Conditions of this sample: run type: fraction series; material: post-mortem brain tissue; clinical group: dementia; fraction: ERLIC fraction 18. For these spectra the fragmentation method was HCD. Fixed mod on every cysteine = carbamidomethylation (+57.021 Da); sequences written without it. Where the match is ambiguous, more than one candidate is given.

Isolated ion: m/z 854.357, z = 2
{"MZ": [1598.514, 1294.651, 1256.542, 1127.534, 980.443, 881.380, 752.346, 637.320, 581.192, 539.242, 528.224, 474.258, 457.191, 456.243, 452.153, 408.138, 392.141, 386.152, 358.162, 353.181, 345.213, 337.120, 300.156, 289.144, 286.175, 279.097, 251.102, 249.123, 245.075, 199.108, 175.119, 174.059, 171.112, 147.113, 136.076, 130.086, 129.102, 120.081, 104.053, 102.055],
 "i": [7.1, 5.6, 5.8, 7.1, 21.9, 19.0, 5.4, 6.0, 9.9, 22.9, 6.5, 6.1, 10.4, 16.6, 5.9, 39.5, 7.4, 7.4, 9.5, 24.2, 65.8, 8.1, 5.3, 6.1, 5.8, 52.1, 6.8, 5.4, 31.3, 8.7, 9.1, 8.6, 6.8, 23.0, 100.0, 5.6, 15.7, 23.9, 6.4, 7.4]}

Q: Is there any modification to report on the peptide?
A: Yes, specifically acetylation on the N-terminus.

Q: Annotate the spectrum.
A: imm. E at 102.055; imm. M at 104.053; imm. F at 120.081; y(1)-H2O+ at 129.102; y(1)-NH3+ at 130.086; imm. Y at 136.076; y(1)+ at 147.113; internal PT-CO at 171.112; b(1)+ at 174.059; internal PT at 199.108; internal DE at 245.075; internal YD-CO at 251.102; internal YD at 279.097; b(2)+ at 337.120; y(3)+ at 345.213; internal YDE at 408.138; b(3)+ at 452.153; y(4)-H2O+ at 456.243; y(4)+ at 474.258; b(4)+ at 581.192; y(5)+ at 637.320; y(6)+ at 752.346; y(7)+ at 881.380; y(8)+ at 980.443; y(9)+ at 1127.534

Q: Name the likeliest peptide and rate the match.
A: [+42.0106]-MYDEFVEDYEPTK (prob. 0.99)

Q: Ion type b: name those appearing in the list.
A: b1, b2, b3 and b4.

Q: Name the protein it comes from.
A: Ras-related protein Ral-A (RALA, P11233), residues 35 to 47 (shared; other genes: 1).

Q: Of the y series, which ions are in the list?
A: y1, y3, y4, y5, y6, y7, y8 and y9.